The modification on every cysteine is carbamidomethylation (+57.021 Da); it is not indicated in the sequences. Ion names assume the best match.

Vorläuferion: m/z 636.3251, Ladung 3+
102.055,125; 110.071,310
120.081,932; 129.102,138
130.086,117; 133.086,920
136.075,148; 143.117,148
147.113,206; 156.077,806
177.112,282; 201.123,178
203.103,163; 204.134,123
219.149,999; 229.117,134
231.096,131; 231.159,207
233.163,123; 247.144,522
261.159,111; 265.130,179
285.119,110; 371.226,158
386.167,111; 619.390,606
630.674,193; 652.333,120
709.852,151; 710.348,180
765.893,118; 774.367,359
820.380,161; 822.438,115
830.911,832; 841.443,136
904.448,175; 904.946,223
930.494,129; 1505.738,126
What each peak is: imm(E) at 102.055, imm(H) at 110.071, imm(F) at 120.081, imm(Y) at 136.075, y1 at 156.077, internal VT at 201.123, internal TE-28 at 203.103, a2 at 219.149, internal TE at 231.096, internal FL-28 at 233.163, b2 at 247.144, internal FL at 261.159, y2 at 285.119, y3 at 386.167, y11(2+) at 652.333, y12(2+) at 709.852, y12(2+) 13C at 710.348, y13(2+) at 774.367, y7 at 820.380, y14(2+) at 830.911, y15(2+) at 904.448, y15(2+) 13C at 904.946
Best candidate: VFLEN[Deamidated]VIRDAVTYTEH
Conf.: very high, 99%
Not ruled out: -
PTMs: deamidation on N5
Chemical formula: C86H131N21O28
Monoisotopic mass: 1905.9472 Da
Error: +3.3 ppm
Intensity explained: 63%
Protein: Histone H4 (H4C1, P62805)
Protein positions: 61-76
Precursor neutral mass: 1905.953 Da
Order taken from the database: V6-D9, A10-Y13

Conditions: Species of origin: Homo sapiens. Sample conditions: material: colorectal tissue, microdissected cells (FFPE); clinical group: normal mucosa. Ion dissociation was performed by HCD.